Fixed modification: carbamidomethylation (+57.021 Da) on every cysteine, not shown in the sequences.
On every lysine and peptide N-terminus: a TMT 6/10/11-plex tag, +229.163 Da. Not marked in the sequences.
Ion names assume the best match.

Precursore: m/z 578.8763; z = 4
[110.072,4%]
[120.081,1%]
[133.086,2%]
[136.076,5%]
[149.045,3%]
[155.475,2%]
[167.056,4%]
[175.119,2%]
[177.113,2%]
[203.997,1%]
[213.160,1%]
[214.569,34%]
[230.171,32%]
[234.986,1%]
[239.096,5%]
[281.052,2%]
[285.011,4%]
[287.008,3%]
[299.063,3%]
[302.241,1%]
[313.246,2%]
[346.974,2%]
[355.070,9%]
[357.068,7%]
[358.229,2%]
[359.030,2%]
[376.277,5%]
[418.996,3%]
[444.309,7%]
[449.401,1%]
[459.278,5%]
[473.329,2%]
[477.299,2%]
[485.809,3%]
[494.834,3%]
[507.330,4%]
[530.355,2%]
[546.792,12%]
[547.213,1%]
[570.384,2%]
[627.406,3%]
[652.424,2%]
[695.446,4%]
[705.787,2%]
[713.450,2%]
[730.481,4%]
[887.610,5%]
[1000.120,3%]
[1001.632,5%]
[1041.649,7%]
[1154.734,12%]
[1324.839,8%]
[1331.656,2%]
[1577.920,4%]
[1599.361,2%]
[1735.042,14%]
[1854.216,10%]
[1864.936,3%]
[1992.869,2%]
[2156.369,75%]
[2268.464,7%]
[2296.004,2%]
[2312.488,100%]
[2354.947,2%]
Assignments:
| m/z | ion |
|---|---|
| 376.277 | y1 |
| 887.610 | y4 |
| 444.309 | y4 2+ |
| 494.834 | y5 2+ |
| 530.355 | y6 2+ |
| 1854.216 | y12 |
| 652.424 | y13 3+ |
| 507.330 | y14 4+ |
| 358.229 | b2 |
| 459.278 | b3 |
| 485.809 | b6 2+ |
| 1041.649 | b7 |
| 1154.734 | b8 |
| 627.406 | b9 2+ |
| 1324.839 | b10 |
| 713.450 | b11 2+ |
| 477.299 | b6-NH3 2+ |
| 2312.488 | parent |
| 230.171 | whole tag |
Possible peptides:
1) GATPGKALVATPGKK (confidence 0.99)
Explained intensity: 46%
Cleavages seen: 10 of 14
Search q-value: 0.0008
Protein: Nucleolin (NCL, P19338)
Residues: 111-125
Measured neutral mass: 2311.476 Da

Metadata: The sample comes from Homo sapiens. Conditions of this sample: strain: iPSC line with NKX2-1 GFP and SFTPC tdTomato reporters; material: iPSC-derived alveolar epithelial type 2 cells; genotype: doxycycline-inducible KRAS G12D in AAVS1; extract: whole proteome; tmt mix: doxycycline vs vehicle. Digestion protease: trypsin. Which instrument? Q Exactive HF-X. Where isotope peaks gave a fragment's charge, it was converted to its singly charged m/z.